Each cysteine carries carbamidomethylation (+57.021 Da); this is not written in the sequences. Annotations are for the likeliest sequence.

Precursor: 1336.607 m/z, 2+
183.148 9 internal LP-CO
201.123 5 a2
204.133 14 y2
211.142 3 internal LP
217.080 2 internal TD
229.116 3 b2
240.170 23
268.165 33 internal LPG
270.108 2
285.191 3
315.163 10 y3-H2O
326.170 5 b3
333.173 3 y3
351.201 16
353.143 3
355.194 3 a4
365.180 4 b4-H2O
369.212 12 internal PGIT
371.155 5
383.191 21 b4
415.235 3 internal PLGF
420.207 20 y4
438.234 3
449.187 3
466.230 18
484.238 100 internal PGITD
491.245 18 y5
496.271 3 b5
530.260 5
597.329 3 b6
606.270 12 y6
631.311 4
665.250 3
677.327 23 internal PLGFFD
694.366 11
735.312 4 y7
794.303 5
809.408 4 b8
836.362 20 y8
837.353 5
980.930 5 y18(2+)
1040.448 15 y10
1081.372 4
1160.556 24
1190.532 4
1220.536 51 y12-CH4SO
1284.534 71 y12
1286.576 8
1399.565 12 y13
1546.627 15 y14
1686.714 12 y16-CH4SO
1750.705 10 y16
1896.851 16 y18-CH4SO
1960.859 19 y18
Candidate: DLPGITDPLGFFDPM[Oxidation]GFTEDASEGK
How sure: confident, 99%
PTMs: oxidation on M15; Calculated mass: 2671.2000 Da; Bonds covered: 19 of 24; Protein: Uncharacterized protein (PANT1444_LOCUS19713, A0A7S0I2E6); Residues: 31-55; Organism: Phaeocystis antarctica; Stretches of unproven order: D1-L2, G10-F11, P14-M15, G16-F17, G24-K25

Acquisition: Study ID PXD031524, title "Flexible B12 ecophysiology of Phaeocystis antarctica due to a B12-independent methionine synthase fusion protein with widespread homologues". The sample is from Phaeocystis antarctica. Digestion was done with trypsin. The mass spectrometer used for acquisition was Q Exactive.